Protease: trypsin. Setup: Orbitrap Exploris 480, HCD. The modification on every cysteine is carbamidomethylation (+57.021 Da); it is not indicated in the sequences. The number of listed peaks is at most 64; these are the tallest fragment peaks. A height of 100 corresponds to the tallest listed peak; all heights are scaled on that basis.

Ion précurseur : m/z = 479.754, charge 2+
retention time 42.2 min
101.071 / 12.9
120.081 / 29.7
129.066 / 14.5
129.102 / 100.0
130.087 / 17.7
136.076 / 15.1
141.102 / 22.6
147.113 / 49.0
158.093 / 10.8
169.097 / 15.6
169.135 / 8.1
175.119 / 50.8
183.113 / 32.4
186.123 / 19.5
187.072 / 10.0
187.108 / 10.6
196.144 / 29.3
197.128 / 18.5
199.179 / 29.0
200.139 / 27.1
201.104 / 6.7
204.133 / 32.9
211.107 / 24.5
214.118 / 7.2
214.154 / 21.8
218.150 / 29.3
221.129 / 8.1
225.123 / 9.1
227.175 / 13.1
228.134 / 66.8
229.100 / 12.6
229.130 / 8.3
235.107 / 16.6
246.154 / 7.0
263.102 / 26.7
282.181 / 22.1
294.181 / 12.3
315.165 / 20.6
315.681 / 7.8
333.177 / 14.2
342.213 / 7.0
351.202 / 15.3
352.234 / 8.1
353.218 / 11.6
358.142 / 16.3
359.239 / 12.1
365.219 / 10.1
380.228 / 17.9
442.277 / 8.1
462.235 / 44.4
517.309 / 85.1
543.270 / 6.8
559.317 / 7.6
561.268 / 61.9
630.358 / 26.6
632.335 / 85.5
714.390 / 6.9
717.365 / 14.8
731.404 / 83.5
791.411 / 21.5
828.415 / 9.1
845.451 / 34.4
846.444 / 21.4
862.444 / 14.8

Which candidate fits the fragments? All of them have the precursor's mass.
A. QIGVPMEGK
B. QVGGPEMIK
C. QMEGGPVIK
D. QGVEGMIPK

The peptide is QIGVPMEGK (A).

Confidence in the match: near certain, 99%
Assignments:
y1 +K: 147.113
y2 +G: 204.133
y3 +E: 333.177
y5 +PM: 561.268
y7 +GV: 717.365
y1-H2O: 129.102
y1-NH3: 130.087
y2-H2O: 186.123
y2-NH3: 187.108
y3-H2O: 315.165
b2-NH3: 225.123
b4-H2O: 380.228
a1: 101.071
a2: 214.154
Probably co-isolated: LNVDGTIAR (2+), giving y1 175.119, b2 228.134, y2 246.154, y3 359.239, y5 517.309, y6 632.335, y7 731.404, y8 845.451